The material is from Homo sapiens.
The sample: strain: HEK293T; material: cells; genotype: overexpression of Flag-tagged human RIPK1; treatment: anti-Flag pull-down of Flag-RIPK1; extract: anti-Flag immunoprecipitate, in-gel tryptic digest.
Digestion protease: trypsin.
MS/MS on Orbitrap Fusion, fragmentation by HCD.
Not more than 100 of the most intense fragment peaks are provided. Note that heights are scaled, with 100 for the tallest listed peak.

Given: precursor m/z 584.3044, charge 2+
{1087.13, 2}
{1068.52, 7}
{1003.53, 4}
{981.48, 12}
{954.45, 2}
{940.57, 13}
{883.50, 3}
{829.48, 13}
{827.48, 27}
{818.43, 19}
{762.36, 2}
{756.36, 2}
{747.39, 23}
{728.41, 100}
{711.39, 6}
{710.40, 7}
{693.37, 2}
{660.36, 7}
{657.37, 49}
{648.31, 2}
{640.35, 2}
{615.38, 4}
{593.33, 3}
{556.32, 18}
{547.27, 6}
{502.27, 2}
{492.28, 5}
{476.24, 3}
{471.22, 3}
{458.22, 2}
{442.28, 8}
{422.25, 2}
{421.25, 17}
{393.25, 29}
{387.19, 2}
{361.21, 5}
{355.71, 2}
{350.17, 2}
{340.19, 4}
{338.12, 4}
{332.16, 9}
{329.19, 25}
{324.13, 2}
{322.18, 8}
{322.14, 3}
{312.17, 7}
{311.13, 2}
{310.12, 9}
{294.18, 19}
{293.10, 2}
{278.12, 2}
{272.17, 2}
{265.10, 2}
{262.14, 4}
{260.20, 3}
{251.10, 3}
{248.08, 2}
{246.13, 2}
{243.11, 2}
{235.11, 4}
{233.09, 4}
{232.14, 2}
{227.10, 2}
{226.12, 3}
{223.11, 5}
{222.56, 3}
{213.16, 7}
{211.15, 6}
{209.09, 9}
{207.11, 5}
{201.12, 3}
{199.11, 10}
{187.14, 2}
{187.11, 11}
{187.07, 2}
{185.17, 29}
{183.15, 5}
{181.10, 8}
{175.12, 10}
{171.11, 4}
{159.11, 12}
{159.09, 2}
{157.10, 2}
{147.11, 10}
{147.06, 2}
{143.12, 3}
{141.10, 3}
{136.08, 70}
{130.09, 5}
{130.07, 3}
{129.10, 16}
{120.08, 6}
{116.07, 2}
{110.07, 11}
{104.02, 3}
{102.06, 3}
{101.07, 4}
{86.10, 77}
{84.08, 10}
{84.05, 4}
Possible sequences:
1) VSYASLADVDK, probability 99%
Elemental formula: C51H82N12O19
Theoretical neutral mass: 1166.5819 Da
Share of listed intensity explained: 35%
Cleavages seen: 10 of 10
Species: Homo sapiens
Observed mass: 1166.594 Da
Order not fixed by the main ion series: none
Peak identities: 86.10 = Imm-L/I, 136.08 = Imm-Y, 747.39 = y_7, 818.43 = y_8, 129.10 = y_1-H2O, 981.48 = y_9, 159.11 = a_2, 187.11 = b_2, 84.08 = Imm-K-NH3, 147.11 = y_1, 332.16 = b_3-H2O, 322.18 = a_3, 660.36 = y_6, 1068.52 = y_10, 547.27 = y_5, 361.21 = y_3, 130.09 = y_1-NH3, 262.14 = y_2, 476.24 = y_4, 322.14 = internal SYA, 350.17 = b_3, 387.19 = internal SLAD